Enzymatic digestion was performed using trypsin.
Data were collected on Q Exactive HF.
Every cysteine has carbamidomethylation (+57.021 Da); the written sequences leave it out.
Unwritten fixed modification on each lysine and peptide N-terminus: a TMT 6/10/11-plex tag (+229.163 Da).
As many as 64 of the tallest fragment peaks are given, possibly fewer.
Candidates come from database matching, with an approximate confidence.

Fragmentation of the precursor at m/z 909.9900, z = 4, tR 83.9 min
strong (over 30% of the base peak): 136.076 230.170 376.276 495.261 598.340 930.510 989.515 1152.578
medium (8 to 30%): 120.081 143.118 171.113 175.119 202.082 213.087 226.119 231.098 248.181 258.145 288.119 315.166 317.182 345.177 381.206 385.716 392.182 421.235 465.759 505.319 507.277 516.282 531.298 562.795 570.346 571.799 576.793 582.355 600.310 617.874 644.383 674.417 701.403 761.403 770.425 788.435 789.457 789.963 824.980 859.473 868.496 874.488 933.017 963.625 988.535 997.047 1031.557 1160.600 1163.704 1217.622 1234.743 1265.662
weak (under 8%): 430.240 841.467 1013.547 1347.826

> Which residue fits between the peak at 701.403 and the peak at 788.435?
The observed gap, 87.032, agrees with the residue mass of serine (S), 87.032.

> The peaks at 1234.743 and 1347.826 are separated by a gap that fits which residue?
The gap amounts to 113.083; the matching residue is leucine or isoleucine (L/I) at residue mass 113.084.

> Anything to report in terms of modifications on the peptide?
No, there is none to report.

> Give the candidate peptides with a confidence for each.
ATELGSAATEGLSNLQESATELAAETKEK
Confidence: secure

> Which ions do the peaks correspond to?
y1+ 376.276, y2+ 505.319, y4+ 963.625, y6+ 1163.704, y6++ 582.355, y7+ 1234.743, y7++ 617.874, y8+ 1347.826, y8++ 674.417, y10++ 789.457, y11++ 824.980, y12++ 868.496, y13++ 933.017, y14++ 997.047, b3+ 531.298, b4+ 644.383, b5+ 701.403, b6+ 788.435, b7+ 859.473, b8+ 930.510, b9+ 1031.557, b10+ 1160.600, b11+ 1217.622, y14-NH3++ 988.535, b6-H2O+ 770.425, b7-H2O+ 841.467, b9-H2O+ 1013.547, internal-LGS 258.145, internal-TEG 288.119, internal-LSN 315.166, intact tag 230.170, y10++ 13C 789.963

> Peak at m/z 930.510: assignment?
m/z 930.510 represents b8+, namely the first 8 residues (ATELGSAA), charge 1+.

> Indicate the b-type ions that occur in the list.
b3, b4, b5, b6, b7, b8, b9, b10 and b11.